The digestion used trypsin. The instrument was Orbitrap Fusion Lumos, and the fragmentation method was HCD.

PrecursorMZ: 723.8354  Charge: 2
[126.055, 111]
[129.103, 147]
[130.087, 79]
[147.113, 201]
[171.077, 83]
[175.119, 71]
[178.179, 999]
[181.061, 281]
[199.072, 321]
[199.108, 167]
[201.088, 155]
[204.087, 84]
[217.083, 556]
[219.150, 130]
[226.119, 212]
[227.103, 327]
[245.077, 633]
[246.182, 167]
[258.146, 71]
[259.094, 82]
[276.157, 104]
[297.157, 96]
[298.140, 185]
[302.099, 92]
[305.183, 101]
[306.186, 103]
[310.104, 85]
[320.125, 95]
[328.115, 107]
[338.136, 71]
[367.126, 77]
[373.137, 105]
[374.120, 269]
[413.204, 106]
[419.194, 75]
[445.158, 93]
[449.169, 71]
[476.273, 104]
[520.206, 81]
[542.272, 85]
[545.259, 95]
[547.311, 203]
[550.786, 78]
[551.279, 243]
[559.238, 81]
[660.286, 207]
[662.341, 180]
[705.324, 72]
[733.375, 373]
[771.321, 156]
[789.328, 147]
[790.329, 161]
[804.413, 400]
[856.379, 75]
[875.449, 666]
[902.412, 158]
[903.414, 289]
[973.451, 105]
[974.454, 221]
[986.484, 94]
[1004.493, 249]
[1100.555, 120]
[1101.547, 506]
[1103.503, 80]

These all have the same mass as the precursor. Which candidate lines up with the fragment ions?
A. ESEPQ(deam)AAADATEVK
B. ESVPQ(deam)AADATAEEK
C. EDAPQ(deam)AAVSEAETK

Choice A (ESEPQ(deam)AAADATEVK). b and y ions matched in the spectrum: 12 for A, 4 for B and 2 for C.

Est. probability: 99%
Fragment ions: {"y1": 147.113, "y2": 246.182, "y4": 476.273, "y5": 547.311, "y6": 662.341, "y7": 733.375, "y8": 804.413, "y9": 875.449, "y10": 1004.493, "y11": 1101.547, "y11++": 551.279, "b2": 217.083, "y1-H2O": 129.103, "y1-NH3": 130.087, "y10-H2O": 986.484, "y11-H2O++": 542.272, "b2-H2O": 199.072, "b3-H2O": 328.115, "internal-PQ(deam)A": 298.140}